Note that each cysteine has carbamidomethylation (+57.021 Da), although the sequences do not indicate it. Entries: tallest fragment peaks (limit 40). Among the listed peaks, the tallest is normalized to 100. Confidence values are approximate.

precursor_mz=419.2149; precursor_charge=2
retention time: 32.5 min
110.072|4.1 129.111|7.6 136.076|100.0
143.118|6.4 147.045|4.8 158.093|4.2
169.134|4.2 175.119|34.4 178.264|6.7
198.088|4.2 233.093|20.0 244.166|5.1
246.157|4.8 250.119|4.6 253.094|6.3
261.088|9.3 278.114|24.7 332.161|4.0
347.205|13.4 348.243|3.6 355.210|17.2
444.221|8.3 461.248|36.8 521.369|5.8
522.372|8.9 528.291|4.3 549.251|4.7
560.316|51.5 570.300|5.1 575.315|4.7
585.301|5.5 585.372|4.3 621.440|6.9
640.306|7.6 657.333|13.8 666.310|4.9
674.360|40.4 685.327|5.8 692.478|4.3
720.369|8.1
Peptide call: YNVNTAR
Conf.: 99%
Close rivals: n/a
Molecular formula: C35H56N12O12
Precursor mass error: +1.4 ppm
Matched intensity: 66%
Bond coverage: 6 of 6
Precursor neutral mass: 836.415 Da
Peak assignments:
110.072|4.1(none) 129.111|7.6(none) 136.076|100.0(Imm-Y)
143.118|6.4(none) 147.045|4.8(none) 158.093|4.2(y1-NH3)
169.134|4.2(none) 175.119|34.4(y1) 178.264|6.7(none)
198.088|4.2(none) 233.093|20.0(none) 244.166|5.1(none)
246.157|4.8(y2) 250.119|4.6(a2) 253.094|6.3(none)
261.088|9.3(b2-NH3) 278.114|24.7(b2) 332.161|4.0(none)
347.205|13.4(y3) 348.243|3.6(none) 355.210|17.2(none)
444.221|8.3(y4-NH3) 461.248|36.8(y4) 521.369|5.8(none)
522.372|8.9(none) 528.291|4.3(none) 549.251|4.7(none)
560.316|51.5(y5) 570.300|5.1(none) 575.315|4.7(none)
585.301|5.5(none) 585.372|4.3(none) 621.440|6.9(none)
640.306|7.6(none) 657.333|13.8(y6-NH3) 666.310|4.9(none)
674.360|40.4(y6) 685.327|5.8(none) 692.478|4.3(none)
720.369|8.1(none)

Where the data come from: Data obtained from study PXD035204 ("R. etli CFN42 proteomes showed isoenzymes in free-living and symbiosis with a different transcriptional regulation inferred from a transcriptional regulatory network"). Source organism: Rhizobium etli CFN 42. Cells lysed in urea/CHAPS, reduced, alkylated with IAA, ethanol-precipitated, lysines chemically acetylated, trypsin-digested, SDC removed; nano-LC-MS/MS on Orbitrap, MaxQuant label-free identification. The sample: strain: CFN42; material: free-living cells; setting: free-living culture; time: 6 h growth; medium: minimal medium with ammonium chloride and succinate. Protease: trypsin. Acquisition: HCD on LTQ.